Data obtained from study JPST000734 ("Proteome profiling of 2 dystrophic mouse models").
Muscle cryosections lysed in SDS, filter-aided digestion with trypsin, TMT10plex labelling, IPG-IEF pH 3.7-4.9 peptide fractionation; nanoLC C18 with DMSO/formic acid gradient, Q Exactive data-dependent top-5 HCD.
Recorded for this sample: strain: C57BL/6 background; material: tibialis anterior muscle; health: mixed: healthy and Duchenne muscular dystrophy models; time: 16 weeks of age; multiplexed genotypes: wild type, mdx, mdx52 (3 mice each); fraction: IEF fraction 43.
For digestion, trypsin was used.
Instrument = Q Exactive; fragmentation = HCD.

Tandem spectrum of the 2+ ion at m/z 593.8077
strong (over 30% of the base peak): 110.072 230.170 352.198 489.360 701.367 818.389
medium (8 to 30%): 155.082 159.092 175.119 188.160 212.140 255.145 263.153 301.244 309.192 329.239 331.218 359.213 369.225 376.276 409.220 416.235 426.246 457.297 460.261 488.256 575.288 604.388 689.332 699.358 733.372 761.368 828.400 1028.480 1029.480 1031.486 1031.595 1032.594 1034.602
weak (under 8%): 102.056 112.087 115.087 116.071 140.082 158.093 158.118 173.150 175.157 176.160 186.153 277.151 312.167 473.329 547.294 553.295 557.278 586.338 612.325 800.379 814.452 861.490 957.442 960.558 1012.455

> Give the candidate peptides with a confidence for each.
(tmt)-EESWGPPR (confidence 99%)

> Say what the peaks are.
imm. E = 102.056, imm. R-NH3 = 112.087, y1-NH3 = 158.093, imm. W = 159.092, y1 = 175.119, intact tag = 230.170, y2-NH3 = 255.145, a1 = 331.218, y3-NH3 = 352.198, b1 = 359.213, y3 = 369.225, y4-NH3 = 409.220, y4 = 426.246, a2 = 460.261, b2 = 488.256, a3 = 547.294, b3-H2O = 557.278, b3 = 575.288, y5 = 612.325, y6 = 699.358, a4 = 733.372, b4 = 761.368, b5-H2O = 800.379, b5 = 818.389, y7 = 828.400

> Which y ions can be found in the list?
y1, y3, y4, y5, y6 and y7.

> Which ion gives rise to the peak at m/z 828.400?
m/z 828.400 is due to y7, that is, the last 7 residues (ESWGPPR), charge 1+.

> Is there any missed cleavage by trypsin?
No missed sites.

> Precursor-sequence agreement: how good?
The calculated m/z is 593.8063, so the error is +2.3 ppm.